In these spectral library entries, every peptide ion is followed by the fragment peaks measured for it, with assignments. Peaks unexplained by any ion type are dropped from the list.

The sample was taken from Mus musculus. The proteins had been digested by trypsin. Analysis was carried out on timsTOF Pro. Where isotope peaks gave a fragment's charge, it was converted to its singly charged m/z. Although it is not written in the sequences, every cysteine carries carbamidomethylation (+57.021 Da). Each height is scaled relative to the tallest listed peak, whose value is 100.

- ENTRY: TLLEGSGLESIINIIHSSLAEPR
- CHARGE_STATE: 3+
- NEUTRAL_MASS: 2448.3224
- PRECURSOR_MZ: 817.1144
m/z	I	label
215.139	6	b2
272.171	7	y2
387.185	3	int(LEGS)
401.211	5	y3
429.271	3	a4
457.263	5	b4
601.318	3	b6
658.339	4	b7
675.377	3	y12++
759.398	16	y7
771.422	6	b8
896.454	23	y8
1009.548	4	y9
1174.632	3	y22++
1236.667	8	y11
1462.830	9	y13
1549.867	30	y14
1660.884	4	y15-H2O
1678.911	23	y15
1791.992	9	y16
1849.012	35	y17
1936.048	30	y18
1993.070	100	y19
2104.103	18	y20-H2O
2122.108	76	y20
2217.186	4	y21-H2O
2235.196	89	y21
2449.321	20	precursor
END
Match confidence: 99%

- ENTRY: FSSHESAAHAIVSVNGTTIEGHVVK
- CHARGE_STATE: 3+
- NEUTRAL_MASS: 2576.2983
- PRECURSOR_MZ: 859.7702
m/z	I	label
345.247	1	y3
459.198	2	b4
539.326	2	y5
588.240	2	b5
668.370	3	y6
781.453	3	y7
817.349	4	b8
882.495	1	y8
926.405	3	a9
946.467	1	b19-H2O++
954.403	7	b9
983.545	2	y9
1025.441	29	b10
1040.575	2	y10
1051.046	1	y21-H2O++
1110.526	7	a11
1119.581	1	y22-H2O++
1138.524	27	b11
1154.612	7	y11
1237.596	21	b12
1306.615	17	b13-H2O
1324.624	13	b13
1340.717	2	y13
1405.682	11	b14-H2O
1423.695	6	b14
1439.775	2	y14
1537.734	9	b15
1594.757	4	b16
1778.832	2	b18-H2O
1796.852	3	b18
2332.135	2	b23
2431.194	3	b24
2577.301	100	precursor
END
Match confidence: 99%